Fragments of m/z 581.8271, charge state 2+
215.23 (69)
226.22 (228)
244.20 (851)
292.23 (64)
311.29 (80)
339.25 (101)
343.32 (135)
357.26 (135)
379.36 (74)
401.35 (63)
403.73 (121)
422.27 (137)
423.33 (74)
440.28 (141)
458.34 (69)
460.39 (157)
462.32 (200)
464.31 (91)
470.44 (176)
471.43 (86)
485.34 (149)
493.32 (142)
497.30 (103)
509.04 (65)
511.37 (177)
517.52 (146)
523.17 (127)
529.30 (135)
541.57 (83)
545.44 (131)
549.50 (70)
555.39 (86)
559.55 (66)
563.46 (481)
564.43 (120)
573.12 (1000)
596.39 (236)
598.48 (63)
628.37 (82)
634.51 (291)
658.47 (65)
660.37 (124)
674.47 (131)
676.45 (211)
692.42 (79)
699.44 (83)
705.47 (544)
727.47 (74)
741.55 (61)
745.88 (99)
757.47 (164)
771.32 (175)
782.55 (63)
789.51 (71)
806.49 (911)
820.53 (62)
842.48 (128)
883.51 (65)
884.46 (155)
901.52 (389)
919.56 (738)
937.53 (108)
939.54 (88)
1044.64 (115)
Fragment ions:
| m/z | ion |
|---|---|
| 226.22 | y2-18 or b2-18 |
| 244.20 | y2 or b2 |
| 339.25 | b3-18 |
| 343.32 | y3 |
| 357.26 | b3 |
| 440.28 | b4-18 |
| 458.34 | b4 |
| 460.39 | y8(2+) or b8(2+) |
| 471.43 | y4 |
| 511.37 | b5-18 |
| 517.52 | y9(2+) |
| 529.30 | b5 |
| 573.12 | precursor-18(2+) |
| 634.51 | y5 |
| 674.47 | b6-18 |
| 692.42 | b6 |
| 705.47 | y6 |
| 789.51 | y7-17 |
| 806.49 | y7 |
| 820.53 | b7 |
| 901.52 | b8-18 |
| 919.56 | y8 or b8 |
Interpretation: ENLTAYKVPK
Match confidence: 0.99
Chemical formula: C53H87N13O16
Calculated mass: 1161.6394 Da
Mass error: +0.2 ppm
Bond coverage: 6 of 9
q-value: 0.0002
Precursor neutral mass: 1161.640 Da
Residues whose order the peaks leave open: N2-L3, V8-K10

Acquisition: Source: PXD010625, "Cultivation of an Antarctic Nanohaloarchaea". Sample conditions: run type: fraction series; organism: Candidatus Nanohaloarchaeum antarcticus with Halorubrum lacusprofundi (enrichment co-culture); material: cells (whole cell protein extract); extract: SDS-PAGE gel slice, in-gel trypsin digest; fraction: gel slice 52-95 kDa. For digestion, trypsin was used. Run on Orbitrap Fusion Lumos. Fragments were measured at unit resolution, so match them within 0.5 m/z.